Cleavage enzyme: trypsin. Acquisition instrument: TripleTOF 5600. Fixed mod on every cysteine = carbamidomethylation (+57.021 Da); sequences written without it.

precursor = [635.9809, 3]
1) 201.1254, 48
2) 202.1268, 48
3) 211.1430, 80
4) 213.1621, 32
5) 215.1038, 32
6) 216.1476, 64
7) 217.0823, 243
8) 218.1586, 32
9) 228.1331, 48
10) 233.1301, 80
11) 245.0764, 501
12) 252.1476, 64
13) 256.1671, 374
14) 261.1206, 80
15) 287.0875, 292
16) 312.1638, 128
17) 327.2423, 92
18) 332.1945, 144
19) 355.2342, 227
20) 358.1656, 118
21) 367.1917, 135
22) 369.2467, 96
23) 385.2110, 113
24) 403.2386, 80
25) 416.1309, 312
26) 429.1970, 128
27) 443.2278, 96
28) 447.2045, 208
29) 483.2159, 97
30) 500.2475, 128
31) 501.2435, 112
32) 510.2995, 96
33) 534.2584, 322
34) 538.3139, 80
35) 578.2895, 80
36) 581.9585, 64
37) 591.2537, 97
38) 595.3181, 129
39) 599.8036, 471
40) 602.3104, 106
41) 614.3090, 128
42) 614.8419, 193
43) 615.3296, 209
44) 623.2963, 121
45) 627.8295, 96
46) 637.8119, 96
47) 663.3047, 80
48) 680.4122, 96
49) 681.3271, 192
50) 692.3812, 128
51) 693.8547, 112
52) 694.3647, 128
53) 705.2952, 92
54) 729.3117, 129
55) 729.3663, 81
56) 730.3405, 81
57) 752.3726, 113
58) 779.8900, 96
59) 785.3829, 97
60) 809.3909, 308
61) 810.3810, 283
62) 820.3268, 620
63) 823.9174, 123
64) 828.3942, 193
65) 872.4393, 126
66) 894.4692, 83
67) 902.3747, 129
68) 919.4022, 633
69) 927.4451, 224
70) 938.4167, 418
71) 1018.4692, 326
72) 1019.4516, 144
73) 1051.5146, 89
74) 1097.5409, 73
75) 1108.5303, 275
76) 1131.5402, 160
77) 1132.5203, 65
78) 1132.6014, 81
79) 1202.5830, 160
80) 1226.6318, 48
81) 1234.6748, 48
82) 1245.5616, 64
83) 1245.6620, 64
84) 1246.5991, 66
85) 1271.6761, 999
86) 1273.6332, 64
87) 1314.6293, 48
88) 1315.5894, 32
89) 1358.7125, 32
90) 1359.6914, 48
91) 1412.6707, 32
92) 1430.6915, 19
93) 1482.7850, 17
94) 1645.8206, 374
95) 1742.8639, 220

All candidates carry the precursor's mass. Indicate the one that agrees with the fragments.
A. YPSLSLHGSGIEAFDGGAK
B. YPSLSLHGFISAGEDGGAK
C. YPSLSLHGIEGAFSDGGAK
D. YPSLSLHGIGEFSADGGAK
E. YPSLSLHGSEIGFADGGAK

C
For the b and y ions, the match counts are 10 for A, 10 for B, 14 for C, 10 for D and 9 for E.

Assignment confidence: confident
Assignments:
| m/z | ion |
|---|---|
| 938.4167 | y(10) |
| 1645.8206 | y(17) |
| 534.2584 | y(6) |
| 809.3909 | y(9) |
| 1108.5303 | y(12) |
| 1742.8639 | y(18) |
| 681.3271 | y(7) |
| 332.1945 | y(4) |
| 623.2963 | y(13)++ |
| 385.2110 | int. PSLS |
| 443.2278 | b(4)-H2O |
| 779.8900 | y(16)++ |
| 1051.5146 | y(11) |
| 233.1301 | a(2) |
| 261.1206 | b(2) |
| 663.3047 | y(7)-H2O |
| 1097.5409 | b(10) |
| 1245.5616 | y(13) |
| 201.1254 | y(2)-NH3 |